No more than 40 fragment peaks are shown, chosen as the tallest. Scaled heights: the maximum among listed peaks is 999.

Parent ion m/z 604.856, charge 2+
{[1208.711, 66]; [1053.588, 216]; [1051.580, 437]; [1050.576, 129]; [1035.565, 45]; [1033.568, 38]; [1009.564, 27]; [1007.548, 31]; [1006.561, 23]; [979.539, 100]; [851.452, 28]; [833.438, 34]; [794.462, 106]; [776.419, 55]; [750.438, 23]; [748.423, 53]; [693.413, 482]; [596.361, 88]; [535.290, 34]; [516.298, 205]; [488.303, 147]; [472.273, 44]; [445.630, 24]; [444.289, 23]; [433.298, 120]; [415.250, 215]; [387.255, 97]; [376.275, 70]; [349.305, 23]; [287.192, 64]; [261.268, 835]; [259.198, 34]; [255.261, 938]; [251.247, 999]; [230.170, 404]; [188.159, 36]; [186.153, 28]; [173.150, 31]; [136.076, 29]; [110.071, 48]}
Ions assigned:
y1+	376.275
y2+	433.298
y3+	596.361
y4+	693.413
y5+	794.462
b1+	287.192
b2+	415.250
b3+	516.298
b5+	776.419
b6+	833.438
a1+	259.198
a2+	387.255
a3+	488.303
a5+	748.423
prec+	1208.711
immonium Y	136.076
tag ion	230.170
Call: [TMT6plex]-GQTPYGK[TMT6plex]
Conf.: 99%
PTMs: a TMT 6/10/11-plex tag on the N-terminus and a TMT 6/10/11-plex tag on K7
Elemental formula: C49[13C]8H91N11[15N]2O15
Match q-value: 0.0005
Neutral mass: 1207.697 Da

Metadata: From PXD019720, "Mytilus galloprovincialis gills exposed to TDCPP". Species sampled: Mytilus galloprovincialis. Conditions of this sample: run type: fraction series; material: gills; mixed conditions: control, solvent control (acetone) and TDCPP 10 µg/L at 7 and 28 days; extract: high pH reversed-phase peptide fraction; fraction: fraction 5. Proteolysis was carried out with trypsin. The data come from LTQ Orbitrap Elite.